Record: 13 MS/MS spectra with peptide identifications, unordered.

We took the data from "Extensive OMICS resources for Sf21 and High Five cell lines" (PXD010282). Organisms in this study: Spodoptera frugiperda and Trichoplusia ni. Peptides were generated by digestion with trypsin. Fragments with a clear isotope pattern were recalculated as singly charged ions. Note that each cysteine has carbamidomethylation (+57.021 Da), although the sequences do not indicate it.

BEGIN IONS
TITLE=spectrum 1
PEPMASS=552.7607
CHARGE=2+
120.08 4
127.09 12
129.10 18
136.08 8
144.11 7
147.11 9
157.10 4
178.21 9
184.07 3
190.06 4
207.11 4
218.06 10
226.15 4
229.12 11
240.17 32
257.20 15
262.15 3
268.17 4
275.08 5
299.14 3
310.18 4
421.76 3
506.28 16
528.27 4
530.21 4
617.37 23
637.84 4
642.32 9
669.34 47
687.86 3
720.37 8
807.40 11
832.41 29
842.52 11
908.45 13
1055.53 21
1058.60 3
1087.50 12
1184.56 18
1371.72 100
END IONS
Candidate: GGGTYYMISR
Confidence in the match: highly likely
Mods: none; Calculated monoisotopic mass: 1103.5070 Da; Residues the ladder does not order: G1-T4, M7-I8, S9-R10
Peak labels: 136.08 immonium Y, 262.15 y2+, 506.28 y4+, 669.34 y5+, 832.41 y6+

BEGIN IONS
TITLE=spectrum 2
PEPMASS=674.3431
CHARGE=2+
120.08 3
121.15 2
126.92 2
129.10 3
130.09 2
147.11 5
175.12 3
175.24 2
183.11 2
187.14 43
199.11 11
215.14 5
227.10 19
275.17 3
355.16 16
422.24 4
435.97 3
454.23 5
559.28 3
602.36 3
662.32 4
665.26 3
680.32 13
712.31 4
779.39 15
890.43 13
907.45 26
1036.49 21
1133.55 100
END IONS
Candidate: TLPEQVEEFQK
Confidence in the match: almost certain
Mods: none; Calculated monoisotopic mass: 1346.6718 Da; Protein: Phosphorylase b kinase regulatory subunit (LOC113493277, A0A7E5VFB3); Residues the ladder does not order: T1-L2
Peak labels: 120.08 immonium F, 129.10 y1-H2O+, 130.09 y1-NH3+, 147.11 y1+, 187.14 a2+, 199.11 int(PE-CO), 215.14 b2+, 227.10 int(PE), 275.17 y2+, 355.16 int(PEQ), 422.24 y3+, 454.23 y7++, 662.32 y5-H2O+, 680.32 y5+, 712.31 int(PEQVEE), 779.39 y6+, 890.43 y7-NH3+, 907.45 y7+, 1036.49 y8+, 1133.55 y9+

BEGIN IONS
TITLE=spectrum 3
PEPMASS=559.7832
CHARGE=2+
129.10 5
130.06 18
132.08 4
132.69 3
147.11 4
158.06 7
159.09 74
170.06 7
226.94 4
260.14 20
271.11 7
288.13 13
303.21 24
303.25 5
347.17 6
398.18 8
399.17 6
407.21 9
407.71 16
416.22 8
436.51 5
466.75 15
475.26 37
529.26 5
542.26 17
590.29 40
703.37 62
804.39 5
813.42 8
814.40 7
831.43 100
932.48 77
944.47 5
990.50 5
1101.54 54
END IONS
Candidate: WTQLDGDRK
Confidence in the match: almost certain
Mods: none; Calculated monoisotopic mass: 1117.5516 Da; Protein: Protein SGT1 homolog (LOC113502479, A0A7E5WGP1); Residues the ladder does not order: G6-D7
Peak labels: 129.10 y1-H2O+, 147.11 y1+, 159.09 immonium W, 260.14 a2+, 288.13 b2+, 303.21 y2+, 398.18 b3-H2O+, 399.17 b3-NH3+, 407.21 y7-H2O++, 407.71 y7-NH3++, 416.22 y7++, 466.75 y8++, 475.26 y4+, 590.29 y5+, 703.37 y6+, 813.42 y7-H2O+, 814.40 y7-NH3+, 831.43 y7+, 932.48 y8+

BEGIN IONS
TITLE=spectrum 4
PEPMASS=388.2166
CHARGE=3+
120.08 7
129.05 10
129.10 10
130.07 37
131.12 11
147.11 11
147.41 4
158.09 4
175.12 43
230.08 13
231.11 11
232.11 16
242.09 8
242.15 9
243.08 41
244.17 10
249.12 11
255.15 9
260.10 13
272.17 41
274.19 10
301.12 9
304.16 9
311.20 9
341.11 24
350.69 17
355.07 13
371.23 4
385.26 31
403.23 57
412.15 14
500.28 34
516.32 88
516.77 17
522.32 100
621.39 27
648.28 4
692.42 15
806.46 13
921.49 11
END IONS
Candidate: IQDNAVHLPR
Confidence in the match: almost certain
Mods: none; Calculated monoisotopic mass: 1161.6255 Da; Residues the ladder does not order: I1-Q2
Peak labels: 158.09 y1-NH3+, 175.12 y1+, 242.15 b2+, 255.15 y2-NH3+, 272.17 y2+, 301.12 int(DNA), 311.20 y5++, 385.26 y3+, 516.77 y9-NH3++, 522.32 y4+, 621.39 y5+, 692.42 y6+, 806.46 y7+, 921.49 y8+

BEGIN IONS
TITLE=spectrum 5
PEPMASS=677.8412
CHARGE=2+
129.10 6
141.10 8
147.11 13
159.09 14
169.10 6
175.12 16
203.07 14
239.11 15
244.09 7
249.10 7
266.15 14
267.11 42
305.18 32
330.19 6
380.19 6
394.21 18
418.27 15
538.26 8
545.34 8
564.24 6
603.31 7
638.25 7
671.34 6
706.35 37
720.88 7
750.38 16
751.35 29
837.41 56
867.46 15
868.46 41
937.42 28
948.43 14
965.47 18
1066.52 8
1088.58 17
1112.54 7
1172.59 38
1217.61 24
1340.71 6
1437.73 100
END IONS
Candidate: HEQDQLWIGTK
Confidence in the match: almost certain
Mods: none; Calculated monoisotopic mass: 1353.6677 Da; Residues the ladder does not order: Q3-Q5, L6-W7, G9-T10
Peak labels: 129.10 y1-H2O+, 147.11 y1+, 159.09 immonium W, 239.11 a2+, 249.10 b2-H2O+, 267.11 b2+, 305.18 y3+, 418.27 y4+, 638.25 b5+, 937.42 b7+, 1088.58 y9+, 1217.61 y10+

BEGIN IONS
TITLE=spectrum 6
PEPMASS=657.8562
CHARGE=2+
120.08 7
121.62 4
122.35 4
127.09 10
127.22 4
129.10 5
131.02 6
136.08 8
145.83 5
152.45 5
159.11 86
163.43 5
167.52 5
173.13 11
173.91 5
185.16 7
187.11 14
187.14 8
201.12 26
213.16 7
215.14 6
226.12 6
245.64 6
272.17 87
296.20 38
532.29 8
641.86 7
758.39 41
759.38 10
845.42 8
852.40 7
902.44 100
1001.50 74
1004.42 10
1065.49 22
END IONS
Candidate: VTIVGSPEAQWK
Confidence in the match: almost certain
Mods: none; Calculated monoisotopic mass: 1313.6980 Da; Residues the ladder does not order: V1-T2, P7-E8, A9-K12
Peak labels: 129.10 y1-H2O+, 173.13 a2+, 185.16 int(IV-CO), 187.14 int(TI-CO), 201.12 b2+, 213.16 int(IV), 215.14 int(TI), 296.20 b3-H2O+, 532.29 y4+, 758.39 y6+, 845.42 y7+, 902.44 y8+, 1001.50 y9+

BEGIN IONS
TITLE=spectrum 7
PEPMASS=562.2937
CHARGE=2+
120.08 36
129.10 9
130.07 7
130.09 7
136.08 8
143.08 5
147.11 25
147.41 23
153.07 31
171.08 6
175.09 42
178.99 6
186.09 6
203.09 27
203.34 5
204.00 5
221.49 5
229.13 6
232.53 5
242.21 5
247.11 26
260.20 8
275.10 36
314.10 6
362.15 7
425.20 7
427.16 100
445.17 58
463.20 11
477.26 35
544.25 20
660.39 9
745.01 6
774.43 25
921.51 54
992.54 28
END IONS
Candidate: MAFNGTLEIK
Confidence in the match: almost certain
Mods: none; Calculated monoisotopic mass: 1122.5743 Da; Protein: Protein transport protein SEC23 (LOC113504818, A0A7E5WS01); Residues the ladder does not order: G5-E8
Peak labels: 120.08 immonium F, 129.10 y1-H2O+, 130.09 y1-NH3+, 147.11 y1+, 175.09 a2+, 203.09 b2+, 260.20 y2+, 660.39 y6+, 774.43 y7+, 921.51 y8+, 992.54 y9+

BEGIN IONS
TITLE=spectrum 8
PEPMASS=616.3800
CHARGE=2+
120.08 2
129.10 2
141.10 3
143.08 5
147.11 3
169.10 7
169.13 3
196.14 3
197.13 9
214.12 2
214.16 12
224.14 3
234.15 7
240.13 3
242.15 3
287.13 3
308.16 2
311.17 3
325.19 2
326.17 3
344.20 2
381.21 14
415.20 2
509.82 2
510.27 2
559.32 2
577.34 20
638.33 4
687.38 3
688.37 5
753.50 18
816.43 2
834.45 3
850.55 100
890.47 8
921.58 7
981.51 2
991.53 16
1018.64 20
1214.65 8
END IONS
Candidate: AAAPAPPLVVAVR
Confidence in the match: highly likely
Mods: none; Calculated monoisotopic mass: 1230.7448 Da; Protein: Serine/threonine-protein kinase 10-like (LOC113505713, A0A7E5WVK8); Residues the ladder does not order: P7-R13
Peak labels: 141.10 int(AP-CO), 143.08 b2+, 169.10 int(AP), 214.12 b3+, 240.13 int(AAP), 311.17 b4+, 509.82 y10++, 753.50 y7+, 850.55 y8+, 921.58 y9+, 1018.64 y10+

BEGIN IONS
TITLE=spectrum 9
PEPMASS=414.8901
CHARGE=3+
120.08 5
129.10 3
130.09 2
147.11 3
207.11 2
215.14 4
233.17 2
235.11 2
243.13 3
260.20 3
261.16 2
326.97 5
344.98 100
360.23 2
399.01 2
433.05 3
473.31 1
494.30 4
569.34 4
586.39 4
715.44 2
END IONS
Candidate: KPQM(+15.99)TFSFIK
Confidence in the match: highly likely
Mods: oxidation on M4; Calculated monoisotopic mass: 1241.6478 Da; Protein: Glutamate-rich WD repeat-containing protein 1 (LOC113496862, A0A7E5VUM2); Residues the ladder does not order: K1-F6, S7-F8
Peak labels: 120.08 immonium F, 129.10 y1-H2O+, 130.09 y1-NH3+, 147.11 y1+, 260.20 y2+, 494.30 y4+

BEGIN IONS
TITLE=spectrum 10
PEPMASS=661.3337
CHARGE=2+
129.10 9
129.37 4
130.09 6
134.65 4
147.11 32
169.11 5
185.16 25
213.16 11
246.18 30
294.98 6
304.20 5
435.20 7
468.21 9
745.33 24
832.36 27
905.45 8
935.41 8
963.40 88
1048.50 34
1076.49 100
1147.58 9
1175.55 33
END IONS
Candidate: VGGRMEDSMLVK
Confidence in the match: highly likely
Mods: none; Calculated monoisotopic mass: 1320.6530 Da; Residues the ladder does not order: V1-D7
Peak labels: 129.10 a2+, 130.09 y1-NH3+, 147.11 y1+, 185.16 int(LV-CO), 213.16 int(LV), 246.18 y2+, 468.21 y8-NH3++, 745.33 b7+, 832.36 b8+, 935.41 a9+, 963.40 b9+, 1048.50 a10+, 1076.49 b10+, 1175.55 b11+

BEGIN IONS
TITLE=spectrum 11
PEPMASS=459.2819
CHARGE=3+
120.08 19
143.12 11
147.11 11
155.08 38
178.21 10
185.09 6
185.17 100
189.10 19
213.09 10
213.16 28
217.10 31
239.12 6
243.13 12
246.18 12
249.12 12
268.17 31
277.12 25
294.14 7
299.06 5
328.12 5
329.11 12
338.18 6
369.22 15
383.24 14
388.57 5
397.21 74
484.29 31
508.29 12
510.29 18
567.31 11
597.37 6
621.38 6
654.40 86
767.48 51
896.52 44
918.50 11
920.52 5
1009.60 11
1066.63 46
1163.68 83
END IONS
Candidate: VLPGLEIGLTHVK
Confidence in the match: almost certain
Mods: none; Calculated monoisotopic mass: 1374.8235 Da; Protein: peptidylprolyl isomerase (LOC113509019, A0A7E5X637); Residues the ladder does not order: V1-L2
Peak labels: 147.11 y1+, 155.08 int(PG), 185.17 a2+, 213.16 b2+, 239.12 int(TH), 243.13 int(LE), 246.18 y2+, 268.17 int(LPG), 338.18 int(THV), 383.24 y3+, 388.57 y11+++, 397.21 int(PGLE), 484.29 y4+, 510.29 int(PGLEI), 567.31 int(PGLEIG), 597.37 y5+, 654.40 y6+, 767.48 y7+, 896.52 y8+, 1009.60 y9+, 1066.63 y10+, 1163.68 y11+

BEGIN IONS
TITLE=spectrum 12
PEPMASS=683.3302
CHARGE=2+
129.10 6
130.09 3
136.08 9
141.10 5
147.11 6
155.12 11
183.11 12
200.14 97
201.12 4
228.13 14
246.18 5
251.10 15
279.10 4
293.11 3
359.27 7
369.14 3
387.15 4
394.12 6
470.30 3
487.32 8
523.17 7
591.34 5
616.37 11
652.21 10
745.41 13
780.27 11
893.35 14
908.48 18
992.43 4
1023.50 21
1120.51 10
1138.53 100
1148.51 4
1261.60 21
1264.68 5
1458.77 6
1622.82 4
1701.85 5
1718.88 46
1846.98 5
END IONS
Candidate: NIDDYEEQLVK
Confidence in the match: almost certain
Mods: none; Calculated monoisotopic mass: 1364.6460 Da; Residues the ladder does not order: N1-I2
Peak labels: 129.10 y1-H2O+, 130.09 y1-NH3+, 136.08 immonium Y, 147.11 y1+, 200.14 a2+, 228.13 b2+, 246.18 y2+, 251.10 int(DY-CO), 279.10 int(DY), 293.11 int(YE), 359.27 y3+, 369.14 int(EEQ-H2O), 387.15 int(EEQ), 394.12 int(DDY), 470.30 y4-NH3+, 487.32 y4+, 523.17 int(DDYE), 616.37 y5+, 745.41 y6+, 908.48 y7+, 1023.50 y8+, 1120.51 y9-H2O+, 1138.53 y9+

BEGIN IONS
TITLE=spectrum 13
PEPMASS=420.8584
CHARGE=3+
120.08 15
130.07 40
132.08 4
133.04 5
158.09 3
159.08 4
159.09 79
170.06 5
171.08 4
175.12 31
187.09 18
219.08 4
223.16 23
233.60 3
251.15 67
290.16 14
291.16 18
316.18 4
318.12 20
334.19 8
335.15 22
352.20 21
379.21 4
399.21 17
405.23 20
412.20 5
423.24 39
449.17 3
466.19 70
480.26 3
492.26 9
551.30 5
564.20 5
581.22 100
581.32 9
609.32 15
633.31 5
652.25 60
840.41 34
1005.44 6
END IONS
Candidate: HLTAWADMCR
Confidence in the match: almost certain
Mods: only the fixed ones; Calculated monoisotopic mass: 1259.5539 Da; Protein: Uncharacterized protein LOC113493393 (LOC113493393, A0A7E5VFT7); Residues the ladder does not order: H1-L2
Peak labels: 133.04 immonium C(cam), 158.09 y1-NH3+, 159.09 immonium W, 175.12 y1+, 223.16 a2+, 233.60 y3++, 251.15 b2+, 318.12 y2-NH3+, 334.19 b3-H2O+, 335.15 y2+, 352.20 b3+, 405.23 b4-H2O+, 423.24 b4+, 449.17 y3-NH3+, 466.19 y3+, 581.22 y4+, 581.32 a5+, 609.32 b5+, 652.25 y5+